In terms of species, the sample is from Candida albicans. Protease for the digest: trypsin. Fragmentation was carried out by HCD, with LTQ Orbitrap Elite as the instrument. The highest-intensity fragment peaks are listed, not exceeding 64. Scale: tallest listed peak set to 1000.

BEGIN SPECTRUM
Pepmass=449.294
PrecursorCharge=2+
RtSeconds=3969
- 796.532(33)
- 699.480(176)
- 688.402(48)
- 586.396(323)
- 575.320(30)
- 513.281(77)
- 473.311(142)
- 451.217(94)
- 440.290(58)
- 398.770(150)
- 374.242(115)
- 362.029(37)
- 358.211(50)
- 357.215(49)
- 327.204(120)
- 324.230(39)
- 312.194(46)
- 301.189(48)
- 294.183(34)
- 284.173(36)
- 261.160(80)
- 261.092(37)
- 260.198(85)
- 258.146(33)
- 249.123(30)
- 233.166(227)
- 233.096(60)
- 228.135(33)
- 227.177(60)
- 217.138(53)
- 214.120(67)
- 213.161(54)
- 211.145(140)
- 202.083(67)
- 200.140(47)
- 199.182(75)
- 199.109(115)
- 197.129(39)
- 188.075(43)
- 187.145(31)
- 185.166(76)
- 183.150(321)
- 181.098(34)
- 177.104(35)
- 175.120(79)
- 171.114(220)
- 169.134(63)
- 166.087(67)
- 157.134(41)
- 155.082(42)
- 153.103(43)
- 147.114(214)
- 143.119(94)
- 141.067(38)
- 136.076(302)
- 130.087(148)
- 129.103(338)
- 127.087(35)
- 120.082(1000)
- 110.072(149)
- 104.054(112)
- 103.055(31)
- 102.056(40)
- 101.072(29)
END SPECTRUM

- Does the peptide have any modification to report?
  No, nothing to report.

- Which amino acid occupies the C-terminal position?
  Lysine, written K.

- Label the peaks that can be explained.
  129.103 is y1-H2O; 130.087 is y1-NH3; 147.114 is y1; 171.114 is a2; 181.098 is b2-H2O; 199.109 is b2; 260.198 is y2; 294.183 is b3-H2O; 312.194 is b3; 324.230 is internal PII; 327.204 is internal IVN; 357.215 is y3-NH3; 374.242 is y3; 398.770 is y7++; 440.290 is prec-H2O++; 473.311 is y4; 586.396 is y5; 699.480 is y6; 796.532 is y7

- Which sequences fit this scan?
  TPIIVNLK - 99%

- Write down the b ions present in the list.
  b2 and b3.

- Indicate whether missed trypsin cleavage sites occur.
  Missed cleavages: none.

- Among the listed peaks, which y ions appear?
  y1, y2, y3, y4, y5, y6 and y7.

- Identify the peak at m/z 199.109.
  You are looking at b2 at m/z 199.109, which corresponds to the first 2 residues (TP), charge 1+.